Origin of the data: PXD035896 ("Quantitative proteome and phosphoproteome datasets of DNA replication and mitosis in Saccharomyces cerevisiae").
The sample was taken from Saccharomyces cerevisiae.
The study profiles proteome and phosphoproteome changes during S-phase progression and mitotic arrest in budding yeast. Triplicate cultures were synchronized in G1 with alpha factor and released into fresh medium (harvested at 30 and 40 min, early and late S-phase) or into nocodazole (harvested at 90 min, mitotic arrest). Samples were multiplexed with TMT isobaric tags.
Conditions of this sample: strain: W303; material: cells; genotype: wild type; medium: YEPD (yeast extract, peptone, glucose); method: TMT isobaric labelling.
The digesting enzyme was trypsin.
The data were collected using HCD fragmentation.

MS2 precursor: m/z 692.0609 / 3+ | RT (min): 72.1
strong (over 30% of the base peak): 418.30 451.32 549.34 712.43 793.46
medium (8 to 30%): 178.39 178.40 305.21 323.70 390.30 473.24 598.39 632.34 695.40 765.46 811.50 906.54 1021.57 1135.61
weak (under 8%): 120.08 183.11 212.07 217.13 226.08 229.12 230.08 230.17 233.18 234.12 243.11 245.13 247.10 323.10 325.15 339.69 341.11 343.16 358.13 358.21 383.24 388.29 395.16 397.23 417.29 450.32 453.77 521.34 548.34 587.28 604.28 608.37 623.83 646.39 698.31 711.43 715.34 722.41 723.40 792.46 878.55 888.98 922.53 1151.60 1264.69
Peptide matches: {"[TMTpro]-IMPFLDNQVNFK[TMTpro]": "confident"}
PTMs: a TMTpro tag on the N-terminus and a TMTpro tag on K12
Monoisotopic mass: 2073.1578 Da
Precursor mass error: +1.5 ppm
Explained intensity: 81%
Backbone bonds with an ion: 11 of 11
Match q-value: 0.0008
Order not shown by the fragments: none
Interpreted peaks:
immonium F	120.08
PF-CO internal	217.13
LD internal	229.12
DN internal	230.08
NQ internal	243.11
PF internal	245.13
tag ion	305.21
LDN internal	343.16
DNQ internal	358.13
PFL internal	358.21
a1	390.30
b1	418.30
y1	451.32
PFLD internal	473.24
a2	521.34
b2	549.34
PFLDN internal	587.28
y2	598.39
b3	646.39
y3-NH3	695.40
y3	712.43
PFLDNQ internal	715.34
a4	765.46
b4	793.46
y4	811.50
a5	878.55
b5	906.54
y5-NH3	922.53
b6	1021.57
b7	1135.61
y7-NH3	1151.60
y8-NH3	1264.69